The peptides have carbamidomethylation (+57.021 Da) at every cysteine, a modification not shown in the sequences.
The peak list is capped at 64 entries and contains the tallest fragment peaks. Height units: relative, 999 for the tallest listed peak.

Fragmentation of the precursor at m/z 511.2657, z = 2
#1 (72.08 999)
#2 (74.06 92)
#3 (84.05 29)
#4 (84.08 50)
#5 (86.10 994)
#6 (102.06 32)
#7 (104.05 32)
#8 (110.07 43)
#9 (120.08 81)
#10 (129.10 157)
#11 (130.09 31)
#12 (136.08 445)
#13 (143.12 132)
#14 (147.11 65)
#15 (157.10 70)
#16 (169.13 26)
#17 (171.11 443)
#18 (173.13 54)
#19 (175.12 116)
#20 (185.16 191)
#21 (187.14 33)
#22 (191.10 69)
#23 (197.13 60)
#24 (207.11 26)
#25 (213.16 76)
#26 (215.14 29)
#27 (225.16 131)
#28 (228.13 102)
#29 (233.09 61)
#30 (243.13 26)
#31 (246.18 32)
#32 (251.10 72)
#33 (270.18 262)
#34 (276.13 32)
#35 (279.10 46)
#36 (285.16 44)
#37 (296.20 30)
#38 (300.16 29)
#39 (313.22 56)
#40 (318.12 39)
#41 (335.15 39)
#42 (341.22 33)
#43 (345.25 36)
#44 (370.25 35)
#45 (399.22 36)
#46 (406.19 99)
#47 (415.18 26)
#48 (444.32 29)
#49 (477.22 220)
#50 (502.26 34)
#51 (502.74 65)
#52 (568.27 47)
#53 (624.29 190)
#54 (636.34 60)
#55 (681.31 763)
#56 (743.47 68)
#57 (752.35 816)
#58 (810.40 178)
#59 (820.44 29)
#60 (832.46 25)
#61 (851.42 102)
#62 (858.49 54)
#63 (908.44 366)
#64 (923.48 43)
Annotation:
- imm. V, 72.08
- imm. L/I, 86.10
- y7, 752.35
- y6, 681.31
- b2, 171.11
- y9, 908.44
- b3, 270.18
- y4, 477.22
- y5, 624.29
- internal-GV-CO, 129.10
- a2, 143.12
- y1, 175.12
- y8, 851.42
- internal-GVA, 228.13
- y3, 406.19
- imm. F, 120.08
- internal-GV, 157.10
- a4, 313.22
- internal-GVAG, 285.16
- y2, 335.15
- y2-NH3, 318.12
- p-H2O²⁺, 502.26
- b4, 341.22
- internal-AGF, 276.13
Matches:
- IGVAGFAACR (0.99)
Mods: only the fixed ones
Theoretical neutral mass: 1020.5175 Da
Precursor mass error: -0.6 ppm
Bond coverage: 9 of 9
Precursor neutral mass: 1020.517 Da
Residues the ladder does not order: none
Another precursor seems to contribute: YDDAIVVVK (2+, m/z 511.28): y1 147.11, y2 246.18, b2 279.10, y3 345.25, y4 444.32, y7 743.47, y8 858.49

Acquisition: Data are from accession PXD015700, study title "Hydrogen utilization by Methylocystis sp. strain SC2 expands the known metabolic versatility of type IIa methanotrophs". Derived from Methylocystis hydrogenophila. Experimental condition: strain: SC2; material: cells. Proteolysis: trypsin. Mass spectrometer used: Q Exactive.